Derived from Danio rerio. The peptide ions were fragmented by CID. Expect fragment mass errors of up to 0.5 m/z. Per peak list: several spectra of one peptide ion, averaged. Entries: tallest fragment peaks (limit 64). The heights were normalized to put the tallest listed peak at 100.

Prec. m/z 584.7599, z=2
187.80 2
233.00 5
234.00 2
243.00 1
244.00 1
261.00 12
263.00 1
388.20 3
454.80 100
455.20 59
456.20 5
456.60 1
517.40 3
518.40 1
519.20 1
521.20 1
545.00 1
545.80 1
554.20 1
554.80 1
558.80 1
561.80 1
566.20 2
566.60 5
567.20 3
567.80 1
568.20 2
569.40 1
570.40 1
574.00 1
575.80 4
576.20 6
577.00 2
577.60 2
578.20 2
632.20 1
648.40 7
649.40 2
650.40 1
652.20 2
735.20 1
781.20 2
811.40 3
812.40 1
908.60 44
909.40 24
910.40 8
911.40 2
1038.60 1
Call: MEPYMENVR, confident
Matched intensity: 62%; Organism: Danio rerio
Interpreted peaks: y(3) (388.20), y(4) (517.40), y(5) (648.40), y(6) (811.40), y(7) (908.60), y(7)^2 (454.80), b(2) (261.00), a(2) (233.00), p-H2O^2 (575.80), y(4)+i (518.40), y(5)+i (649.40), y(6)+i (812.40), y(7)+i (909.40)